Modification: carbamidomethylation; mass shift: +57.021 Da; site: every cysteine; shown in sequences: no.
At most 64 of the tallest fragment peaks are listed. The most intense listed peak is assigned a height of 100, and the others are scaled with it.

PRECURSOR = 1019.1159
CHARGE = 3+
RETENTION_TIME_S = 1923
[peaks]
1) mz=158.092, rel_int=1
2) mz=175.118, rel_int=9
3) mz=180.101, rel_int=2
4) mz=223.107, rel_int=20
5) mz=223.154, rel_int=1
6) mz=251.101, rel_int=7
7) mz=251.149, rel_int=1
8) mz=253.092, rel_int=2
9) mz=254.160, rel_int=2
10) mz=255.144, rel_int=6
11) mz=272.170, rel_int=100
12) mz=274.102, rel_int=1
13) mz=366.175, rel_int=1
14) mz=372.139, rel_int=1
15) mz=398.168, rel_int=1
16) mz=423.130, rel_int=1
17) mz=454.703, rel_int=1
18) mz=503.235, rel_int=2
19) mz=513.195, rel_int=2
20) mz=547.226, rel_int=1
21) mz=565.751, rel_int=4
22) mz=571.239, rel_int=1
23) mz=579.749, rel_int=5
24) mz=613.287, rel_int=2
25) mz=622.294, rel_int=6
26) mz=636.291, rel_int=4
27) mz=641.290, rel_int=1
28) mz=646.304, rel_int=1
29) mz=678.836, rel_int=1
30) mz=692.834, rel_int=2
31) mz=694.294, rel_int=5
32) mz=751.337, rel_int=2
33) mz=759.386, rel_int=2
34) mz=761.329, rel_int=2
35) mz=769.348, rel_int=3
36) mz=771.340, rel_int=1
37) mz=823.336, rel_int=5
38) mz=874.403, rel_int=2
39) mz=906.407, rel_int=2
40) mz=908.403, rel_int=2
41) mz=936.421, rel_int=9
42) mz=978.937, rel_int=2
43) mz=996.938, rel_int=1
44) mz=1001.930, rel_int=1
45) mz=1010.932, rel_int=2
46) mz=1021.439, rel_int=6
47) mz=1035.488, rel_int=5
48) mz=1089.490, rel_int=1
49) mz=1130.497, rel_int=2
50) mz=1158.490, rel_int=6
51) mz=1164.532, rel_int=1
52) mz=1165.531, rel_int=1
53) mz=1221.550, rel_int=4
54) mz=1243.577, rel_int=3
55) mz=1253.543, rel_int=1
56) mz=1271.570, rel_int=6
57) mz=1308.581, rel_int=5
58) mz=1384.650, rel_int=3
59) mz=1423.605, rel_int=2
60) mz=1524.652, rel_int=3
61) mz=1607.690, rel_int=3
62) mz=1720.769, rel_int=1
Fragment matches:
158.092 → y1-NH3
175.118 → y1
223.107 → a2
223.154 → internal HI-CO
251.101 → b2
251.149 → internal HI
253.092 → internal HD
254.160 → y2-H2O
255.144 → y2-NH3
272.170 → y2
274.102 → internal SGE
366.175 → internal DHI
398.168 → b3
423.130 → internal FCD
503.235 → internal HDHI
513.195 → b4
547.226 → y4
571.239 → b9-NH3 2+
579.749 → b9 2+
636.291 → b10 2+
641.290 → b5
692.834 → b11 2+
694.294 → y5
751.337 → b6-H2O
769.348 → b6
823.336 → y6
906.407 → b7
936.421 → y7
1001.930 → b17-H2O 2+
1010.932 → b17 2+
1021.439 → b8
1035.488 → y8
1130.497 → a9
1158.490 → b9
1164.532 → y9
1165.531 → y9 M+1
1221.550 → y10
1243.577 → a10
1271.570 → b10
1308.581 → y11
1384.650 → b11
1423.605 → y12
1524.652 → y13
1607.690 → y14-CH4SO
1720.769 → y15-CH4SO
Leading candidate: SYFDKQHDHIIM[Oxidation]TDSGEVIEFCDPR (almost certain)
Chemical formula: C132H195N35O45S2; Cleavages seen: 22 of 24; Protein match: Ferric uptake regulation protein (Fjoh_2222, A5FHR4); Precursor neutral mass: 3054.326 Da

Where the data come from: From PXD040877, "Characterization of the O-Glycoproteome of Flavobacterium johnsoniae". Derived from Flavobacterium johnsoniae UW101. Sample conditions: strain: UW101; material: soluble fraction; extract: SDS-PAGE gel bands, trypsin digest. Protease for the digest: trypsin. Source instrument: Orbitrap Fusion Lumos.